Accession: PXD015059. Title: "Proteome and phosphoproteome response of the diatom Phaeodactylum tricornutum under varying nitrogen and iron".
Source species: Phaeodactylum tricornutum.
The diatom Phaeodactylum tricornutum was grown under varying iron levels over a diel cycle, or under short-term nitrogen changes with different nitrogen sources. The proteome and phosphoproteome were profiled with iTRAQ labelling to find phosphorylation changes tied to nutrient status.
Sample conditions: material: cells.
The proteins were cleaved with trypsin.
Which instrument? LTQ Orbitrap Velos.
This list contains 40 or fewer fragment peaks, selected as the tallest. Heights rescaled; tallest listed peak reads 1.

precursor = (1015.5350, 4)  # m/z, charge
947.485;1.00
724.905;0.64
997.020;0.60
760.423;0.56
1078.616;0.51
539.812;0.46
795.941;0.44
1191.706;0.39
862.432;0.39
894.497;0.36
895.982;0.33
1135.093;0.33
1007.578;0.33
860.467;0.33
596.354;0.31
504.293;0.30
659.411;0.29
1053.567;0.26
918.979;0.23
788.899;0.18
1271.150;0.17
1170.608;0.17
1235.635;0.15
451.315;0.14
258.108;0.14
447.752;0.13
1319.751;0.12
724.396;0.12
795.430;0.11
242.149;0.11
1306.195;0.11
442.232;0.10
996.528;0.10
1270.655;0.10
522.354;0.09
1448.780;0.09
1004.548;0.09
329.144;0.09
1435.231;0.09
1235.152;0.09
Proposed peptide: (itraq8)-FQGSAVLALQEAAEAYLVGLFEDTN(deam)LC(cam)AIHAK(itraq8) 0.40
Peak labels:
ion	m/z
int(LQ)	242.15
int(QE)	258.11
int(QEA)	329.14
int(ALQE)	442.23
y(1)	451.32
y(2)	522.35
y(3)	659.41
b(4)	724.40
y(11)(2+)	788.90
b(5)	795.43
y(12)(2+)	862.43
b(6)	894.50
y(13)(2+)	918.98
y(14)(2+)	947.49
y(15)(2+)	997.02
b(7)	1007.58
y(16)(2+)	1053.57
b(8)	1078.62
y(17)(2+)	1135.09
y(18)(2+)	1170.61
b(9)	1191.71
y(19)(2+)	1235.15
y(20)(2+)	1270.66
y(20)(2+) iso1	1271.15
b(10)	1319.75
b(11)	1448.78